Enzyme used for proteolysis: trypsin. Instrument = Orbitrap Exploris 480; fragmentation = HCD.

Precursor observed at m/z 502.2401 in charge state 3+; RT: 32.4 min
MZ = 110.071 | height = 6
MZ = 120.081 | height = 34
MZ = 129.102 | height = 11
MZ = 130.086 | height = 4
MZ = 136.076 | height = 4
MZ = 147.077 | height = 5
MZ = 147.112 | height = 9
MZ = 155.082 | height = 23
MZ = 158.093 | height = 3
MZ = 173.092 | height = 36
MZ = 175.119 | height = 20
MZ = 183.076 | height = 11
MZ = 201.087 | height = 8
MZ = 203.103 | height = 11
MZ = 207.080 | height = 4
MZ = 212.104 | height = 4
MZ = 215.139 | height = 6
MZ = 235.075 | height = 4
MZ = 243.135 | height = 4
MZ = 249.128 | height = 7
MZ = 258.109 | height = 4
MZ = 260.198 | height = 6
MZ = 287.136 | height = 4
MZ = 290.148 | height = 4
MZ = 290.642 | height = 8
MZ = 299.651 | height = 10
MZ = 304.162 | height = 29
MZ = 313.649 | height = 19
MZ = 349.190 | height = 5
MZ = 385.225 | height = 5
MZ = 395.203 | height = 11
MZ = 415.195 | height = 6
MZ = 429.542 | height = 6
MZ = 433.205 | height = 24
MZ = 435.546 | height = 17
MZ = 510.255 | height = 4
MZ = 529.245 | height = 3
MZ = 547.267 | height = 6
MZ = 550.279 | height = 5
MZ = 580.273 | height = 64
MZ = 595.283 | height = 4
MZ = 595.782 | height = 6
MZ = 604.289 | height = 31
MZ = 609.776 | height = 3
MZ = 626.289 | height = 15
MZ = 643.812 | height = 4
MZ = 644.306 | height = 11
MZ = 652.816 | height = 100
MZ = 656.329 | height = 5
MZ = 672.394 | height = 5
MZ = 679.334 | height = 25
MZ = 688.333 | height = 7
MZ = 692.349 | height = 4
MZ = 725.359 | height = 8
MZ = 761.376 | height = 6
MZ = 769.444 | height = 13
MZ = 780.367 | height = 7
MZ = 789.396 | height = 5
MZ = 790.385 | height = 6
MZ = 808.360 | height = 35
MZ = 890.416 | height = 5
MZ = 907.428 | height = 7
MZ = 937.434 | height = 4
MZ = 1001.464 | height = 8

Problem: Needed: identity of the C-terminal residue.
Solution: The residue is arginine (R).

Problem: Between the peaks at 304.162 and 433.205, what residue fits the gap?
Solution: The spacing comes out at 129.043. That corresponds to glutamate (E), residue mass 129.043.

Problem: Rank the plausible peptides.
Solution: EAPNREEVFEER - 99%

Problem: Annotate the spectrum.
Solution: {"y1": 175.119, "y2": 304.162, "y3": 433.205, "y4": 580.273, "y4 2+": 290.642, "y7": 937.434, "y8 2+": 547.267, "y9 2+": 604.289, "y10 2+": 652.816, "y10 3+": 435.546, "y11 2+": 688.333, "b2": 201.087, "y1-NH3": 158.093, "y2-NH3": 287.136, "y3-H2O": 415.195, "y9-H2O 2+": 595.283, "y10-H2O 2+": 643.812, "y10-NH3 2+": 644.306, "b2-H2O": 183.076, "b5-H2O": 550.279, "b7-H2O": 808.360, "b8-H2O": 907.428, "a2": 173.092, "PN internal": 212.104, "PNREE internal": 626.289, "PNREEV internal": 725.359, "immonium F": 120.081, "y9-H2O 2+ isotope": 595.782}